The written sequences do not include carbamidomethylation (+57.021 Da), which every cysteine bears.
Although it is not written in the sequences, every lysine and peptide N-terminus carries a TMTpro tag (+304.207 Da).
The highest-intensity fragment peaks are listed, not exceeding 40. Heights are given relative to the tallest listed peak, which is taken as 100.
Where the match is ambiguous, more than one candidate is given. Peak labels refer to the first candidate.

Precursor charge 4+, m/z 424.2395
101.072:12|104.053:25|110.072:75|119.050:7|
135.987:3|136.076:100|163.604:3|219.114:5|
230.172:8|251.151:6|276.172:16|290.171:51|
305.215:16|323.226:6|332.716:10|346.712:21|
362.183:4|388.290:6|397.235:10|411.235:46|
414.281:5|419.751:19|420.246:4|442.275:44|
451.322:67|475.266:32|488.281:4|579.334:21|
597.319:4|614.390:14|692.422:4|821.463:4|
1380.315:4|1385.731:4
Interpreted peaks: 101.072: imm(Q), 104.053: imm(M), 110.072: imm(H), 136.076: imm(Y), 251.151: int(HL), 290.171: b2^2, 305.215: cleaved tag, 346.712: b3^2, 411.235: b4^2, 414.281: a1, 442.275: b1, 451.322: y1, 475.266: b5^2, 579.334: b2, 614.390: y2, 692.422: b3, 821.463: b4
Call: HHLEQMYK
Confidence: 99%
Formula: C64[13C]14H122N16[15N]4O19S
Theoretical neutral mass: 1692.9267 Da
Bonds covered: 7 of 7
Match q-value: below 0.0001
Organism: Mus musculus
Precursor neutral mass: 1692.929 Da
Stretches of unproven order: none

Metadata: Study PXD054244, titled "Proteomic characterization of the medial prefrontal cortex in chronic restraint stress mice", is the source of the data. Source organism: Mus musculus. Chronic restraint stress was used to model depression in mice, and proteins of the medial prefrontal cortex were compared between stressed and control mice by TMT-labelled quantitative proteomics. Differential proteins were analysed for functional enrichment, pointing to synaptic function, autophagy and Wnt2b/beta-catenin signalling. Conditions of this sample: material: medial prefrontal cortex. The proteins were cleaved with trypsin. Measurements were performed with Orbitrap Fusion Lumos as the instrument.